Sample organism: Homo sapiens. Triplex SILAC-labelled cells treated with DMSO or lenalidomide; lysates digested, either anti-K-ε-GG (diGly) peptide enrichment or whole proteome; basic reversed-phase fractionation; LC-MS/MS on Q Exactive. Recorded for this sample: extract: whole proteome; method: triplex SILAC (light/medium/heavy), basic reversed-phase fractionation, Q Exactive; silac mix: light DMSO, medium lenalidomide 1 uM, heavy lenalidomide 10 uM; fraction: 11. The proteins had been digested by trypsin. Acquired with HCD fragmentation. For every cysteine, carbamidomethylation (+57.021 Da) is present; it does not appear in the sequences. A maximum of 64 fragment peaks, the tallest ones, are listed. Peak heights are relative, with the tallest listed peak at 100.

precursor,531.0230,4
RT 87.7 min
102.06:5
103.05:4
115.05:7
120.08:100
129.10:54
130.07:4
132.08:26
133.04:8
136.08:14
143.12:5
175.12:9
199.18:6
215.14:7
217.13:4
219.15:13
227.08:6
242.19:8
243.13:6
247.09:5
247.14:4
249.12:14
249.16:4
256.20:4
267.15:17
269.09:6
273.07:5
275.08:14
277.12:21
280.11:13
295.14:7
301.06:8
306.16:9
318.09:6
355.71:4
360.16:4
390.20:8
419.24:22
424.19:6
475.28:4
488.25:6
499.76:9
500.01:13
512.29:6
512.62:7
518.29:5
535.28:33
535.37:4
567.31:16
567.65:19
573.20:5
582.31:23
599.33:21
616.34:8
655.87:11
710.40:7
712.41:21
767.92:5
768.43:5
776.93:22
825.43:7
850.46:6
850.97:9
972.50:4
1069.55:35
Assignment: NCFFEIIKPFDKYIMR, probability 99%
Mods: only the fixed ones
Formula: C100H149N23O24S2
Precursor mass error: +2.0 ppm
Organism: Homo sapiens
Observed mass: 2120.063 Da
Assignments: 102.06 = E immonium | 120.08 = F immonium | 133.04 = C(cam) immonium | 136.08 = Y immonium | 175.12 = y1 | 215.14 = internal EI-CO | 242.19 = internal IK | 243.13 = internal EI | 247.09 = a2 | 249.12 = internal FE-CO | 267.15 = internal FF-CO | 275.08 = b2 | 277.12 = internal FE | 295.14 = internal FF | 306.16 = y2 | 355.71 = y5++ | 360.16 = internal PFD | 390.20 = internal FEI | 419.24 = y3 | 424.19 = internal FFE | 475.28 = y11+++ | 488.25 = internal KPFD | 518.29 = y12+++ | 535.28 = y8++ | 567.31 = y13+++ | 567.65 = y13+++ 13C | 582.31 = y4 | 599.33 = y9++ | 616.34 = y14+++ | 655.87 = y10++ | 710.40 = y5 | 712.41 = y11++ | 776.93 = y12++ | 825.43 = y6 | 850.46 = y13++ | 850.97 = y13++ 13C | 972.50 = y7 | 1069.55 = y8